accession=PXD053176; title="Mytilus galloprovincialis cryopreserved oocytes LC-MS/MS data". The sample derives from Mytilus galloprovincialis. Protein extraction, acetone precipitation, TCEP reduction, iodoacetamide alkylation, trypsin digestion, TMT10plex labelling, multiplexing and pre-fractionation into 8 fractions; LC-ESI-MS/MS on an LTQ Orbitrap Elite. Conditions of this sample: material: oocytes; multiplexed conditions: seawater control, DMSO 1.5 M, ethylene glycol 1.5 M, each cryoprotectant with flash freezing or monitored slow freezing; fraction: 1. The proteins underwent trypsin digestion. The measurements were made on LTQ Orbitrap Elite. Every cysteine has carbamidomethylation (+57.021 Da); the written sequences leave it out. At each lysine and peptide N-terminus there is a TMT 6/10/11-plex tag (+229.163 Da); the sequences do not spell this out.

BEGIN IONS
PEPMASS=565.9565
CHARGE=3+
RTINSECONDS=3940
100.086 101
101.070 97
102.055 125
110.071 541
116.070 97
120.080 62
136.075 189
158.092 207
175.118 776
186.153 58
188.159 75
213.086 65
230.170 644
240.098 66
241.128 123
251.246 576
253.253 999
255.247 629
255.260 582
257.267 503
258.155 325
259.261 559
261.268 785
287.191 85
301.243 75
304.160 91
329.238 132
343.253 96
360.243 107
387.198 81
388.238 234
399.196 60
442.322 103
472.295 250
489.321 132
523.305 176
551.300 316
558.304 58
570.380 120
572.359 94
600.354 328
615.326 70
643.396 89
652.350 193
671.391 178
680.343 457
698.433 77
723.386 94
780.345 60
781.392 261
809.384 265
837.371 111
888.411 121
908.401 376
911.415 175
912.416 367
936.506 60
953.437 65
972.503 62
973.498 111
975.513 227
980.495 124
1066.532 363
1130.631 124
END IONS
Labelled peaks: imm Q at 101.070; imm E at 102.055; imm H at 110.071; y1-NH3 at 158.092; y1 at 175.118; intact tag at 230.170; b1 at 343.253; y7++ at 387.198; b2 at 472.295; a3 at 572.359; b3 at 600.354; a4 at 643.396; b4 at 671.391; y8 at 888.411
Candidate sequences:
1) LEQAHDEAQQAAR, probability 99%
Formula: C67[13C]4H115N22[15N]O25
Monoisotopic mass: 1694.8539 Da
Precursor error: -3.7 ppm
Bonds covered: 7 of 12
Measured neutral mass: 1694.848 Da